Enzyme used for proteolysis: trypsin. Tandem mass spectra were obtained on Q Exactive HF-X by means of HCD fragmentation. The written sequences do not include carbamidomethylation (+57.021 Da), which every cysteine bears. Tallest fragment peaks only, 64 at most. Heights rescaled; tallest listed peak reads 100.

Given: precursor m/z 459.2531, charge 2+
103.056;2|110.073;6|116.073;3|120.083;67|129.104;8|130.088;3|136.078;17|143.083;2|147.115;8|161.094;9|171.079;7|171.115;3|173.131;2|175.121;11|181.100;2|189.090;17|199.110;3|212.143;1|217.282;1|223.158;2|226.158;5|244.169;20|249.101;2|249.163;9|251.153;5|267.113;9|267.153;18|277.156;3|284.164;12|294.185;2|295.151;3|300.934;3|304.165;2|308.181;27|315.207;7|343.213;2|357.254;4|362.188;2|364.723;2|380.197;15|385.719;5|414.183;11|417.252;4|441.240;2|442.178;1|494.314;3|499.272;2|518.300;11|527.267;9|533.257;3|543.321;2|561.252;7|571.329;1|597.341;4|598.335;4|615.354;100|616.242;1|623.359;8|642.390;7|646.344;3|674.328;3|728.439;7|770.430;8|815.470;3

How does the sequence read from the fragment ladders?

The precursor sits at m/z 459.2531 with charge 2+, so the neutral mass is 916.492 Da.

y series (read from the C-terminus; start 19.018, water plus a proton):
y1 147.115: +128.097 = K
y2 244.169: +97.054 = P
y3 357.254: +113.085 = L/I
y4 494.314: +137.060 = H
y5 623.359: +129.045 = E
y6 770.430: +147.071 = F
From the last y ion to the intact peptide (MH+): 147.07 = F

b ladder, starting at 1.007 for a proton, read from the N-terminus:
b2 295.151: +294.144 = possibly F + F
b4 561.252: +266.101 = a gap that may be E + H (this step gives no order)
End of the b ladder to MH+ - H2O: 338.24 = a gap, not read here

The assignment is FFEHIPK, and calculation gives its mass as 916.481 Da. These steps cannot tell L from I.

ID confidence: high, 99%
Marked peaks: immonium H = 110.073 | immonium F = 120.083 | y1-H2O = 129.104 | y1-NH3 = 130.088 | y1 = 147.115 | y2-H2O = 226.158 | y2 = 244.169 | a2 = 267.153 | b2 = 295.151 | y3 = 357.254 | int EHI-H2O = 362.188 | int EHI = 380.197 | y6^2 = 385.719 | int FEH = 414.183 | y4 = 494.314 | int FEHI = 527.267 | a4 = 533.257 | b4 = 561.252 | y5 = 623.359 | y6 = 770.430
Likely also present: TSIPTIER [z=2] - y1 = 175.121 | b2 = 189.090 | y2 = 304.165 | y3 = 417.252 | y4 = 518.300 | y5 = 615.354 | y6 = 728.439 | y7 = 815.470